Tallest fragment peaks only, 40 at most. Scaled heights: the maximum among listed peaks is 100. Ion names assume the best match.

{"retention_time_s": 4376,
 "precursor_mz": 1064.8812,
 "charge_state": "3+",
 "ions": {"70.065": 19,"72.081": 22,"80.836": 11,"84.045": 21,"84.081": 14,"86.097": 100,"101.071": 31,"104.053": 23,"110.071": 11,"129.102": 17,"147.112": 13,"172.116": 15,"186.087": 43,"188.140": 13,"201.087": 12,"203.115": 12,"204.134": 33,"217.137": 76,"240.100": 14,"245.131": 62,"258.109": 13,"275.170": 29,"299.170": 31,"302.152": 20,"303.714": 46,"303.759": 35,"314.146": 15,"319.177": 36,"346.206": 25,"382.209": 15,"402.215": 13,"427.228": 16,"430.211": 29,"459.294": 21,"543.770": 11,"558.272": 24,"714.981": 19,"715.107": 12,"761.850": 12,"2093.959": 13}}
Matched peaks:
* 147.11 = y1 +K
* 204.13 = y2 +G
* 275.17 = y3 +A
* 346.21 = y4 +A
* 459.29 = y5 +L
* 245.13 = b2 +ML
* 302.15 = b3 +G
* 430.21 = b4 +Q
* 558.27 = b5 +Q
* 129.10 = y1-H2O
* 217.14 = a2
* 402.22 = a4
* 186.09 = int GQ
* 201.09 = int EA
* 258.11 = int EQ
* 299.17 = int LGQ
* 314.15 = int GQQ
* 427.23 = int LGQQ
* 72.08 = imm V
* 84.05 = imm E-H2O
* 84.08 = imm K-NH3
* 86.10 = imm L/I
* 101.07 = imm Q
* 104.05 = imm M
* 110.07 = imm H
Possible identities:
1. MLGQQGIISVEEAEQISAGLHDIQADLAAGK: strong
Chemical formula: C136H226N38O48S | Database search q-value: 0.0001 | Species: Fructobacillus tropaeoli | Measured neutral mass: 3191.622 Da

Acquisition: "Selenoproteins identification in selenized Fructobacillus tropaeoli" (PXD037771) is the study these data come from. Sample source (organism): Fructobacillus tropaeoli. Recorded for this sample: strain: CRL 2034; material: cell-free extract; medium: MRSf; time: 24 h growth; extract: size-exclusion chromatography selenium peak fraction, trypsin digest. Protease: trypsin. Spectra from Q Exactive HF, fragmentation method HCD.